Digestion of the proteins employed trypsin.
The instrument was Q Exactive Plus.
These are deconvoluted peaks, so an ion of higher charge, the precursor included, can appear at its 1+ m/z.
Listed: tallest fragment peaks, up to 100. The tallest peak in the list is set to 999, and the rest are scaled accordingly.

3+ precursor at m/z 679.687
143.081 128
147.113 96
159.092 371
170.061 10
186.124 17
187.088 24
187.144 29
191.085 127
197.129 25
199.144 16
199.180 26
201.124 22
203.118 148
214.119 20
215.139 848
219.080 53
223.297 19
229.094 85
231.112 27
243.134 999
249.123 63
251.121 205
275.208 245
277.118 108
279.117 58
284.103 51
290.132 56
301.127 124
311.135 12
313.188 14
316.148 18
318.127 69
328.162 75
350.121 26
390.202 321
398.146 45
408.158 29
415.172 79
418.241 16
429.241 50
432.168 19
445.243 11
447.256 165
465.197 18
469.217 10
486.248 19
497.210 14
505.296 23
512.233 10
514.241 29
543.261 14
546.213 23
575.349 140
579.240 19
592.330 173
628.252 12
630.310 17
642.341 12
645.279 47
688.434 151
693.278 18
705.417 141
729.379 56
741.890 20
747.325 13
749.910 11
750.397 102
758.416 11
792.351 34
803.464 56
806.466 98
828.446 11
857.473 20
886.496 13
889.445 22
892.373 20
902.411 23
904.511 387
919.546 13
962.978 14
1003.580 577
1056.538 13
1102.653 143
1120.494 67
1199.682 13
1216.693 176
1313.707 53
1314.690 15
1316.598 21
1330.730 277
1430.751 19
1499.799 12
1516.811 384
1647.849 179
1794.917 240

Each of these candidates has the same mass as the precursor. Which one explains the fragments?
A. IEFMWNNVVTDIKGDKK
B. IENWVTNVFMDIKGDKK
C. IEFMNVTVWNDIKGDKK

A - IEFMWNNVVTDIKGDKK. Matched b and y ions by option: 15 for A, 10 for B and 11 for C.

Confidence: 99%
Peak annotations:
* 147.113 = y1
* 159.092 = W immonium
* 186.124 = internal-KG
* 199.144 = internal-VV
* 201.124 = internal-VT
* 214.119 = internal-NV
* 215.139 = a2
* 229.094 = internal-NN
* 243.134 = b2
* 249.123 = internal-EF-CO
* 251.121 = internal-FM-CO
* 275.208 = y2
* 277.118 = internal-EF
* 279.117 = internal-FM
* 290.132 = internal-MW-CO
* 301.127 = internal-WN
* 313.188 = internal-NVV
* 316.148 = internal-VTD
* 318.127 = internal-MW
* 328.162 = internal-NNV
* 390.202 = b3
* 408.158 = internal-EFM
* 415.172 = internal-WNN
* 429.241 = y4-H2O
* 432.168 = internal-MWN
* 447.256 = y4
* 465.197 = internal-FMW
* 514.241 = internal-WNNV
* 546.213 = internal-MWNN
* 575.349 = y5
* 579.240 = internal-FMWN
* 688.434 = y6
* 749.910 = y13-H2O++
* 750.397 = y13-NH3++
* 803.464 = y7
* 886.496 = y8-H2O
* 889.445 = y15-NH3++
* 904.511 = y8
* 1003.580 = y9
* 1102.653 = y10
* 1216.693 = y11
* 1313.707 = y12-NH3
* 1330.730 = y12
* 1499.799 = y13-NH3
* 1516.811 = y13
* 1794.917 = y15